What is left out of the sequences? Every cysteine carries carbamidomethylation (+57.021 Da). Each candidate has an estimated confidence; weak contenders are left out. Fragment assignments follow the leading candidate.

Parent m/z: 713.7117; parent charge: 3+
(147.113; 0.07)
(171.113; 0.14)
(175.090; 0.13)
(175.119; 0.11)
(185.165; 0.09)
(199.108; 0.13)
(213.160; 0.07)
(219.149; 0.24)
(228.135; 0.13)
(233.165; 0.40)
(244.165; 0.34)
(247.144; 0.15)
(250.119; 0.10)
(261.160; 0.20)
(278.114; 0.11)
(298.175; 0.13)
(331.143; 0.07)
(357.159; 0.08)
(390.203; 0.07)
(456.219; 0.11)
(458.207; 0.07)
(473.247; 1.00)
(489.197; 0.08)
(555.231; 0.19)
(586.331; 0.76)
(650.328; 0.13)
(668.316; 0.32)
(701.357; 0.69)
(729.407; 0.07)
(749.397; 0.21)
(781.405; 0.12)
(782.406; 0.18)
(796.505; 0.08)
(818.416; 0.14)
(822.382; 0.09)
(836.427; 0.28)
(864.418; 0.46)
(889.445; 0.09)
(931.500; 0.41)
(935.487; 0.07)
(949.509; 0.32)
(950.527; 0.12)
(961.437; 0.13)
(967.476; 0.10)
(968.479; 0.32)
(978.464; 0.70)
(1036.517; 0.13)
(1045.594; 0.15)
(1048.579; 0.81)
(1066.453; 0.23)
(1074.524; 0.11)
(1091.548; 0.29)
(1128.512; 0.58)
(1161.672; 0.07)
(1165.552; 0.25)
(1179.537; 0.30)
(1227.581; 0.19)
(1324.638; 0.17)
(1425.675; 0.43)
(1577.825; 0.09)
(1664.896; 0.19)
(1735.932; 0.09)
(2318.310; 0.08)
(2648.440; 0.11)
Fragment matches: 473.25 y4+, 1048.58 b10+, 586.33 y5+, 978.46 y8+, 701.36 y6+, 864.42 y7+, 931.50 b9-H2O+, 949.51 b9+, 1091.55 y9+, 836.43 b8+, 749.40 b7+, 171.11 b2+, 818.42 b8-H2O+, 298.18 int LPS, 961.44 y8-NH3+, 228.14 int QV, 650.33 b6+, 456.22 y4-NH3+, 1074.52 y9-NH3+, 278.11 int NY, 175.12 y1+, 250.12 int NY-CO, 185.17 int LV-CO, 213.16 int LV, 1161.67 b11+
Ranking:
  GIDVHQVSLVINYDLPSNR: confident
Modified residues: none | Chemical formula: C94H151N27O30 | Error: +0.6 ppm | Intensity explained: 53% | From protein: RNA helicase (NEMVEDRAFT_v1g236625, A7RTJ5) | Protein positions: 341-359 | Species: Nematostella vectensis | Stretches of unproven order: G1-I2, D3-Q6, P16-N18

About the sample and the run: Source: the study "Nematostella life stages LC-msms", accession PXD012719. Sample source (organism): Nematostella vectensis. The enzyme used for digestion was trypsin. Data acquired on Q Exactive. Multiply charged fragments may be listed at their singly charged m/z, since the data were charge-deconvoluted.